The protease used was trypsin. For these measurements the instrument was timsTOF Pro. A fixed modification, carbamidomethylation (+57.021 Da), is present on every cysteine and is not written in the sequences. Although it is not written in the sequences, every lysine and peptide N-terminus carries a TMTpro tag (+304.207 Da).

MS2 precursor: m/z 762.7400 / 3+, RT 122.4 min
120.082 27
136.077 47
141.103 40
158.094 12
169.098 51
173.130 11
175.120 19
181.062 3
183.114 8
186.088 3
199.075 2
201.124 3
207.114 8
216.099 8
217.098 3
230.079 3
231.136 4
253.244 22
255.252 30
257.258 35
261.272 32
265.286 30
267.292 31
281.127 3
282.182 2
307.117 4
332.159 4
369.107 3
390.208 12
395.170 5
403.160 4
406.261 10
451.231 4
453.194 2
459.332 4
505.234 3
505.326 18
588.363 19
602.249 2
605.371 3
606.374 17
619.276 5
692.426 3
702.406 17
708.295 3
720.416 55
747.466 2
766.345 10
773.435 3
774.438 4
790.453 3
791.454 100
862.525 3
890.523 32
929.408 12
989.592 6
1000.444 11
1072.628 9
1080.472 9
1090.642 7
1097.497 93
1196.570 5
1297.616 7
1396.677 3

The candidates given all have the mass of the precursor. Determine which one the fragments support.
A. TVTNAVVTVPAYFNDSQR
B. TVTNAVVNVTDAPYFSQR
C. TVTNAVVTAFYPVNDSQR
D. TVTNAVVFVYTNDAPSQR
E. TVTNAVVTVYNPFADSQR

Answer: A, TVTNAVVTVPAYFNDSQR. Series b and y, matched ions: 19 for A, 11 for B, 15 for C, 11 for D and 15 for E.

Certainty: 99%
Peak labels:
- 120.08: imm(F)
- 136.08: imm(Y)
- 141.10: internal PA-CO
- 158.09: y1-NH3
- 169.10: internal PA
- 175.12: y1
- 183.11: internal VT-H2O
- 186.09: internal NA
- 201.12: internal VT
- 216.10: internal TN
- 332.16: internal PAY
- 390.21: y3
- 406.26: b1
- 505.23: y4
- 505.33: b2
- 588.36: b3-H2O
- 602.25: y5-NH3
- 606.37: b3
- 619.28: y5
- 692.43: a4
- 702.41: b4-H2O
- 708.30: internal PAYFND
- 720.42: b4
- 766.35: y6
- 791.45: b5
- 862.53: a6
- 890.52: b6
- 929.41: y7
- 989.59: b7
- 1000.44: y8
- 1072.63: b8-H2O
- 1080.47: y9-NH3
- 1090.64: b8
- 1097.50: y9
- 1196.57: y10
- 1297.62: y11
- 1396.68: y12